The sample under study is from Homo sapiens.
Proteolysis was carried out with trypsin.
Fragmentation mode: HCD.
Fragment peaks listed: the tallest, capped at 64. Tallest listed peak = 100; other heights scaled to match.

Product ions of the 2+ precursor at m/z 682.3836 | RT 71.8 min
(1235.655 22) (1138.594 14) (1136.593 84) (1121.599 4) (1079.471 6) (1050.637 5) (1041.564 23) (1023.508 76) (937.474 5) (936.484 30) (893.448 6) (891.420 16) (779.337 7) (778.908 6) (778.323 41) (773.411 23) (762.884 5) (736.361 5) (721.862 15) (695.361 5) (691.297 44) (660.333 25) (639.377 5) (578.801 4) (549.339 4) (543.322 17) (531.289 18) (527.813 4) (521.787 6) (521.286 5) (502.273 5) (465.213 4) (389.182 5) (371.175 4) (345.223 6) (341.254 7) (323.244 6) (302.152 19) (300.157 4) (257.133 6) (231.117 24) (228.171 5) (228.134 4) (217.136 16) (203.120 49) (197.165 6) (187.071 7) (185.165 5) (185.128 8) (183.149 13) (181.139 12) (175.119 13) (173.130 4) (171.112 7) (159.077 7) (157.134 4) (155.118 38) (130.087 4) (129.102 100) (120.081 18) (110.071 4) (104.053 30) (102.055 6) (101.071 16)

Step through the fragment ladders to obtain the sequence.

For precursor m/z 682.3836 and charge 2+: neutral mass 1362.753 Da.

The y ions, taken from the C-terminus, build up from water plus a proton (19.018):
y1 175.119: +156.101 = R
y3 345.223: +170.104 = tentatively A + V, or G + L/I, order unknown
y(n) 531.289: +186.066 = tentatively W, or A + D, or E + G, order unknown
y(n) 660.333: +129.044 = E
y(n) 773.411: +113.078 = L/I
y(n) 936.484: +163.073 = Y
y(n) 1023.508: +87.024 = S
y(n) 1136.593: +113.085 = L/I
y(n) 1235.655: +99.062 = V
From the last y ion up to MH+: 128.10 = K

b ions, from the N-terminus, starting at a proton (1.007):
b2 228.171: +227.164 = tentatively K + V, order unknown
b3 341.254: +113.083 = L/I

That gives KVLSYLE{186.066}{170.104}R; these steps do not settle the rest. L is written for L/I.

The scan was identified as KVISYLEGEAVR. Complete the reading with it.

186.066 = GE (calculated 186.064)
170.104 = AV (calculated 170.106)
Its calculated mass is 1362.751 Da, and the precursor gives 1362.753.

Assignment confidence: 0.99
Marked peaks: y1 (175.119), y3 (345.223), y5 (531.289), y6 (660.333), y7 (773.411), y8 (936.484), y9 (1023.508), y10 (1136.593), y11 (1235.655), b2 (228.171), b3 (341.254), b3-18 (323.244), internal LEG (300.157), E immonium (102.055)